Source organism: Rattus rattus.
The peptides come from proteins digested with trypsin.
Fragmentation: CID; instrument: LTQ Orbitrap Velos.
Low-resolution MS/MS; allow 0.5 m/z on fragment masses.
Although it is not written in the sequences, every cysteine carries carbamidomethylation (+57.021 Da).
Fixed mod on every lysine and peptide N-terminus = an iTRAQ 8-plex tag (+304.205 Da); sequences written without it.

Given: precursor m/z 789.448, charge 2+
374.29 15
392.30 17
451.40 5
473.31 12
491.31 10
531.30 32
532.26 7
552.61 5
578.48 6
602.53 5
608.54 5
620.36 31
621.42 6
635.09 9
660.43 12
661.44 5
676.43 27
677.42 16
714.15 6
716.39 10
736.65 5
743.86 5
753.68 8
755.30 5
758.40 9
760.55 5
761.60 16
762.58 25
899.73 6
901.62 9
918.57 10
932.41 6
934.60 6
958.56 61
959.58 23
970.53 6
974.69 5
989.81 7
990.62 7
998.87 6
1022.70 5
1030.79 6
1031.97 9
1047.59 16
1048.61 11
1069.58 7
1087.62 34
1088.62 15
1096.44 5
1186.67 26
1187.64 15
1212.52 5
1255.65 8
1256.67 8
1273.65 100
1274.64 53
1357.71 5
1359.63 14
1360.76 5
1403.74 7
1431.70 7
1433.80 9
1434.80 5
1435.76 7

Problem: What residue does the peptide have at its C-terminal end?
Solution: Arginine, written R.

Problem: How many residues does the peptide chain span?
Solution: Length: 12 residues.

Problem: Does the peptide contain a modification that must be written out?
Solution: None.

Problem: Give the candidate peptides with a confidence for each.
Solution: SVEGLQEGSVLR [probable, 90%]

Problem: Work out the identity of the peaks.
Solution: y5 531.30, y6 660.43, y8 901.62, y8^2+ 451.40, y9 958.56, y10 1087.62, y11 1186.67, b1 392.30, b2 491.31, b3 620.36, b4 677.42, b6 918.57, b7 1047.59, b11 1403.74, y10-18 1069.58, b2-18 473.31, b10-17 1273.65, a5 762.58, y5 isotope 532.26, b3 isotope 621.42, y6 isotope 661.44, y9 isotope 959.58, b7 isotope 1048.61, y10 isotope 1088.62, y11 isotope 1187.64, b10-17 isotope 1274.64